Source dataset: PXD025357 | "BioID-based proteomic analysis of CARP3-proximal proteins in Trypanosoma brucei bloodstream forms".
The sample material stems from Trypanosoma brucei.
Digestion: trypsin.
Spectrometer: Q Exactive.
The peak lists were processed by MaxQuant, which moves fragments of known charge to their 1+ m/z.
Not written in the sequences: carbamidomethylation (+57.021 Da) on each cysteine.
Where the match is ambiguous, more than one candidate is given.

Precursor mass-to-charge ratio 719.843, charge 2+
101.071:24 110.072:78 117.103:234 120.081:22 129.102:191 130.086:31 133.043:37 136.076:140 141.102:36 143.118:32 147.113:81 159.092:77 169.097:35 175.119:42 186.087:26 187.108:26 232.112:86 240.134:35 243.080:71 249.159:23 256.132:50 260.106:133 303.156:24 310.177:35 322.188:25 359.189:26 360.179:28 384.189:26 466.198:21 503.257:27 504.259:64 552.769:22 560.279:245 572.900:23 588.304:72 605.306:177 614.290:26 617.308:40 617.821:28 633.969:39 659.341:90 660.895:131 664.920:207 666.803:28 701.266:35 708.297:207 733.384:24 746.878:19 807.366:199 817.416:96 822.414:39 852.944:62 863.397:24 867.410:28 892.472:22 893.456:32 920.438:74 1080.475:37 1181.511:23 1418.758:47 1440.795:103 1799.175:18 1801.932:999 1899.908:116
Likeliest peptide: GSLTCIVGETGCGK (highly likely)
Molecular formula: C57H99N17O22S2
Theoretical neutral mass: 1437.6592 Da
Bond coverage: 6 of 13
Protein's organism: Trypanosoma brucei
Observed mass: 1437.671 Da
Residues the ladder does not order: G1-L3, G8-G13
Labelled peaks:
101.071 24 none
110.072 78 none
117.103 234 none
120.081 22 none
129.102 191 y1-H2O
130.086 31 y1-NH3
133.043 37 imm. C(cam)
136.076 140 none
141.102 36 none
143.118 32 none
147.113 81 y1
159.092 77 none
169.097 35 none
175.119 42 none
186.087 26 none
187.108 26 y2-NH3
232.112 86 none
240.134 35 b3-H2O
243.080 71 none
249.159 23 none
256.132 50 none
260.106 133 none
303.156 24 none
310.177 35 none
322.188 25 none
359.189 26 b4
360.179 28 none
384.189 26 none
466.198 21 none
503.257 27 none
504.259 64 none
552.769 22 none
560.279 245 none
572.900 23 none
588.304 72 none
605.306 177 none
614.290 26 b6-H2O
617.308 40 none
617.821 28 none
633.969 39 none
659.341 90 none
660.895 131 none
664.920 207 none
666.803 28 none
701.266 35 none
708.297 207 y7
733.384 24 none
746.878 19 none
807.366 199 y8
817.416 96 none
822.414 39 none
852.944 62 none
863.397 24 none
867.410 28 none
892.472 22 none
893.456 32 none
920.438 74 y9
1080.475 37 y10
1181.511 23 y11
1418.758 47 none
1440.795 103 none
1799.175 18 none
1801.932 999 none
1899.908 116 none